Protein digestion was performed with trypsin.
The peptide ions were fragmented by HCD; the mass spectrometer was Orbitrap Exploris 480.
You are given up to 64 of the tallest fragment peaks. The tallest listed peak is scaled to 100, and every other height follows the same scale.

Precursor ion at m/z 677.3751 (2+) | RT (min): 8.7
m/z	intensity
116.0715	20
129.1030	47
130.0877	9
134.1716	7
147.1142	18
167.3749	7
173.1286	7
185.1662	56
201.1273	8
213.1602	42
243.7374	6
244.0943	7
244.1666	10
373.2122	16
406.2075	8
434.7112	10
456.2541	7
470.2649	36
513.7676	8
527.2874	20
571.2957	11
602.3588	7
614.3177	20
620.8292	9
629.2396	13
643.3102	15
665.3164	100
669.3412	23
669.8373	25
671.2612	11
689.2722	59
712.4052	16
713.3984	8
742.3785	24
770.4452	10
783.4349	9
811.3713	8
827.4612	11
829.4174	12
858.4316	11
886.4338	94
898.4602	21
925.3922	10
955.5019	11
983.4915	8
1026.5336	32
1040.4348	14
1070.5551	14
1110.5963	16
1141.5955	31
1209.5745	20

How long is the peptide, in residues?
Peptide length = 14 residues.

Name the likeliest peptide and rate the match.
1. LVAGDAGPAKTEKP (near certain, 99%)

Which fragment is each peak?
{"116.0715": "y1", "244.1666": "y2", "373.2122": "y3", "602.3588": "y5", "770.4452": "y7", "827.4612": "y8", "1070.5551": "y11", "1141.5955": "y12", "571.2957": "y12^2", "620.8292": "y13^2", "213.1602": "b2", "456.2541": "b5", "527.2874": "b6", "1110.5963": "b12", "185.1662": "a2", "244.0943": "int. AGD"}
Looks chimeric with: REEEVVSGPPEK/2 at m/z 678.35, with y1 147.1142, y4 470.2649, y6 614.3177, b5 643.3102, b6 742.3785, b8 886.4338, b9 983.4915